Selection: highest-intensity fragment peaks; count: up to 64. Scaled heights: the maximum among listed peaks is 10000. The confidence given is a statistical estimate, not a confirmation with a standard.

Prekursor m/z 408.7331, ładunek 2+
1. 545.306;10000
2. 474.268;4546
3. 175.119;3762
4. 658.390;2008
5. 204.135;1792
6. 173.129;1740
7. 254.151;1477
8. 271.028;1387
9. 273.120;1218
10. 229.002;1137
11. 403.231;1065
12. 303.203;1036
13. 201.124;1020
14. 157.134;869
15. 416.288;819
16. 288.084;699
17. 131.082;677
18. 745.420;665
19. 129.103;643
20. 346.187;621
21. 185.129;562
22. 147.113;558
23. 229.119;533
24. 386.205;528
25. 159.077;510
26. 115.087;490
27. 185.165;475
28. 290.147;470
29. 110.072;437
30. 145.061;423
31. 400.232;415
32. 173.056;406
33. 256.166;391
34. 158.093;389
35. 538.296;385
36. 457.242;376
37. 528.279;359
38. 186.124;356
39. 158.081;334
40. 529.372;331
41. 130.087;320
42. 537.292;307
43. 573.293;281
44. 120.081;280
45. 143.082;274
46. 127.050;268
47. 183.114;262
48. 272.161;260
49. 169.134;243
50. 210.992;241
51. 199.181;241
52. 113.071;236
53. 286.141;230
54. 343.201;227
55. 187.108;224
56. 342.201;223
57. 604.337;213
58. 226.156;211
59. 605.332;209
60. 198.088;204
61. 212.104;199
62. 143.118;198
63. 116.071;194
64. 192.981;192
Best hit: ASIAALDR
Estimated probability: 0.99
Elemental formula: C34H61N11O12
Theoretical neutral mass: 815.4501 Da
Precursor mass error: +1.9 ppm
Share of listed intensity explained: 67%
Cleavages seen: 7 of 7
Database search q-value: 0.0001
Organism: Mycobacterium tuberculosis
Precursor neutral mass: 815.452 Da
Residues whose order the peaks leave open: none
Peak annotations: 115.087 -> AA-CO internal | 131.082 -> a2+ | 143.082 -> AA internal | 157.134 -> IA-CO internal | 158.093 -> y1-NH3+ | 159.077 -> b2+ | 173.129 -> SI-CO internal | 175.119 -> y1+ | 183.114 -> SI-H2O internal | 185.129 -> IA internal | 201.124 -> SI internal | 229.119 -> LD internal | 254.151 -> b3-H2O+ | 256.166 -> IAA internal | 272.161 -> b3+ | 273.120 -> y2-NH3+ | 290.147 -> y2+ | 343.201 -> b4+ | 386.205 -> y3-NH3+ | 403.231 -> y3+ | 457.242 -> y4-NH3+ | 474.268 -> y4+ | 528.279 -> y5-NH3+ | 545.306 -> y5+ | 658.390 -> y6+ | 745.420 -> y7+

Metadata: Sample: Mycobacterium tuberculosis H37Rv. The peptides come from proteins digested with trypsin. Acquired on Orbitrap Eclipse.